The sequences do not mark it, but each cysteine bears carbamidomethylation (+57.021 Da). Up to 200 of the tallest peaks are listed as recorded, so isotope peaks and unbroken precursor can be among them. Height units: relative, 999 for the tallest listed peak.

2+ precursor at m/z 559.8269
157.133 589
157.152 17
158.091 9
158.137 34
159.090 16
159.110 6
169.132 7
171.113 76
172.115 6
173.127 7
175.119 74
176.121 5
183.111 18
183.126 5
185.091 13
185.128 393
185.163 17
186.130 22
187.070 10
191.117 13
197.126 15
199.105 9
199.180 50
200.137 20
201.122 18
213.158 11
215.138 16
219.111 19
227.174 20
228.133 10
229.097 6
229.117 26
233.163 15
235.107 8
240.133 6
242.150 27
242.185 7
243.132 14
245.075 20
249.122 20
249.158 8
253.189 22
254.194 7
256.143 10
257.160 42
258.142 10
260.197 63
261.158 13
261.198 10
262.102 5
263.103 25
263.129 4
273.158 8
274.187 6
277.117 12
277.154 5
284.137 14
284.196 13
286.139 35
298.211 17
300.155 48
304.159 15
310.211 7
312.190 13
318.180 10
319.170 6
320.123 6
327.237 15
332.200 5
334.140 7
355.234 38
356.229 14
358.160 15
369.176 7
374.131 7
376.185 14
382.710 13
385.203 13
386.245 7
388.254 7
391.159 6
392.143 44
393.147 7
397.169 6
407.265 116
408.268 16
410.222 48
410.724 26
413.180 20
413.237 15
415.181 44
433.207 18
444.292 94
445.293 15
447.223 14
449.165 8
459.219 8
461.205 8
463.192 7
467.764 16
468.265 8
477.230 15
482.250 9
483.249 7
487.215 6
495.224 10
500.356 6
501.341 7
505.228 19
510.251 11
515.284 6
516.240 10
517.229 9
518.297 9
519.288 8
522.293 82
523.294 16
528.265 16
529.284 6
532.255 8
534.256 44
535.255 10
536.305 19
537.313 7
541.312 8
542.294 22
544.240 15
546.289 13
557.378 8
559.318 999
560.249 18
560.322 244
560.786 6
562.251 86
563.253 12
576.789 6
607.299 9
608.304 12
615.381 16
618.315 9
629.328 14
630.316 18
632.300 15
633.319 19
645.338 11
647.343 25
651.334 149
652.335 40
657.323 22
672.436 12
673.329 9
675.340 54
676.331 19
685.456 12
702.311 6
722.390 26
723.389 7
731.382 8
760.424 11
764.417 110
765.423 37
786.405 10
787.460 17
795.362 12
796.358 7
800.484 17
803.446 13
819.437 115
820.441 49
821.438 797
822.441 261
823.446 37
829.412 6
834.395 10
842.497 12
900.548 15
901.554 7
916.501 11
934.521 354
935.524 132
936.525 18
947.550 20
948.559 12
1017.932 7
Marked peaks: 260.197 y2 | 407.265 y3 | 522.293 y4 | 651.334 y5 | 764.417 y6 | 382.710 y6++ | 821.438 y7 | 934.521 y8 | 467.764 y8++ | 185.128 b2 | 298.211 b3 | 355.234 b4 | 242.185 y2-H2O | 633.319 y5-H2O | 157.133 a2 | 327.237 a4 | 171.113 internal IG | 199.180 internal LI-CO | 215.138 internal IE-CO | 227.174 internal LI | 233.163 internal FL-CO | 235.107 internal DF-CO | 243.132 internal IE | 245.075 internal ED | 261.158 internal FL | 263.103 internal DF | 284.196 internal LIG | 358.160 internal IED | 374.131 internal EDF-H2O | 376.185 internal DFL | 392.143 internal EDF | 413.237 internal IGIE | 415.181 internal GIED | 505.228 internal IEDF | 158.137 a2 13C | 172.115 internal IG 13C | 186.130 b2 13C | 261.198 y2 13C | 393.147 internal EDF 13C | 408.268 y3 13C | 468.265 y8++ 13C | 523.294 y4 13C | 652.335 y5 13C | 765.423 y6 13C | 822.441 y7 13C | 823.446 y7 13C2 | 935.524 y8 13C | 936.525 y8 13C2
Sequence: ALIGIEDFLK [confident, 99%]
Mods: none | Theoretical neutral mass: 1117.6383 Da | Matched intensity: 53% | Cleavages seen: 7 of 9 | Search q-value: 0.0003 | Organism: Aquifex aeolicus | Neutral mass: 1117.639 Da | Residues whose order the peaks leave open: A1-L2, L9-K10
Probable co-eluting peptide: ALDPWEFLK, 2+, precursor 559.80. Ions: 300.155 b3 | 536.305 y4 | 722.390 y5 | 819.437 y6

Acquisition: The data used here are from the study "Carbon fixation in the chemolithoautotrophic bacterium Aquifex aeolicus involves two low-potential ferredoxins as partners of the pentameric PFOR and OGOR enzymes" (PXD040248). The analysed material came from Aquifex aeolicus. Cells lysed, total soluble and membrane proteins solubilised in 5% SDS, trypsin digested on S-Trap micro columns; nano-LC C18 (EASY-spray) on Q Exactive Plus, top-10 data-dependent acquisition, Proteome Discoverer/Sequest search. The sample: strain: VF5; material: cells; medium: SME mineral medium with thiosulfate under H2/CO2; time: late exponential phase; extract: total protein extract (5% SDS), S-Trap digestion. Protease used: trypsin. Note that fragmentation was by HCD.